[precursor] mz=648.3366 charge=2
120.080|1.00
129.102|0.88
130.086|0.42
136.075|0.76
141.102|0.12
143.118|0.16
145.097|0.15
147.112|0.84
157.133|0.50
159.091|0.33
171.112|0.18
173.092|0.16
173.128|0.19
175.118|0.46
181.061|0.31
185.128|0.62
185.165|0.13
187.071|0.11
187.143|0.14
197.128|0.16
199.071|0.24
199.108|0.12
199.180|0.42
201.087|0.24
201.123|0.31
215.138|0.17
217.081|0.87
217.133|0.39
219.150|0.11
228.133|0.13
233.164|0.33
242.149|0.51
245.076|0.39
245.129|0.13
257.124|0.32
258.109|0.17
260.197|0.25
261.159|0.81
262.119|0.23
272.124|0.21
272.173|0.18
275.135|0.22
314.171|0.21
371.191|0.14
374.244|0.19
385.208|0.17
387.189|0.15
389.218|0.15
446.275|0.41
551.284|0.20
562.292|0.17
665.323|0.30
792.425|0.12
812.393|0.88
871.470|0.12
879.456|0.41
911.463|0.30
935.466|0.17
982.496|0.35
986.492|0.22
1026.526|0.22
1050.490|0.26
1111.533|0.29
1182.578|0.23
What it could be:
1. LAEAVFNFQEK 99%
Formula: C60H90N14O18 | Calculated mass: 1294.6558 Da | Error: +2.2 ppm | Explained intensity: 38% | Backbone bonds with an ion: 8 of 10 | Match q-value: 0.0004
Peak identities:
120.080|1.00 [imm. F]
129.102|0.88 [y1-H2O]
130.086|0.42 [y1-NH3]
136.075|0.76 [?]
141.102|0.12 [?]
143.118|0.16 [?]
145.097|0.15 [?]
147.112|0.84 [y1]
157.133|0.50 [a2]
159.091|0.33 [?]
171.112|0.18 [?]
173.092|0.16 [?]
173.128|0.19 [?]
175.118|0.46 [?]
181.061|0.31 [?]
185.128|0.62 [b2]
185.165|0.13 [?]
187.071|0.11 [?]
187.143|0.14 [?]
197.128|0.16 [?]
199.071|0.24 [?]
199.108|0.12 [?]
199.180|0.42 [?]
201.087|0.24 [?]
201.123|0.31 [?]
215.138|0.17 [?]
217.081|0.87 [?]
217.133|0.39 [?]
219.150|0.11 [?]
228.133|0.13 [?]
233.164|0.33 [?]
242.149|0.51 [?]
245.076|0.39 [?]
245.129|0.13 [?]
257.124|0.32 [?]
258.109|0.17 [?]
260.197|0.25 [?]
261.159|0.81 [?]
262.119|0.23 [?]
272.124|0.21 [AEA internal]
272.173|0.18 [?]
275.135|0.22 [?]
314.171|0.21 [b3]
371.191|0.14 [AEAV internal]
374.244|0.19 [?]
385.208|0.17 [b4]
387.189|0.15 [y3-NH3]
389.218|0.15 [?]
446.275|0.41 [?]
551.284|0.20 [y4]
562.292|0.17 [?]
665.323|0.30 [y5]
792.425|0.12 [?]
812.393|0.88 [y6]
871.470|0.12 [?]
879.456|0.41 [?]
911.463|0.30 [y7]
935.466|0.17 [?]
982.496|0.35 [y8]
986.492|0.22 [?]
1026.526|0.22 [?]
1050.490|0.26 [?]
1111.533|0.29 [y9]
1182.578|0.23 [y10]

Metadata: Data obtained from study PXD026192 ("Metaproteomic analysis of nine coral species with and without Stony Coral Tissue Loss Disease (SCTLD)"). Digested with trypsin. Spectra from Orbitrap Fusion Lumos.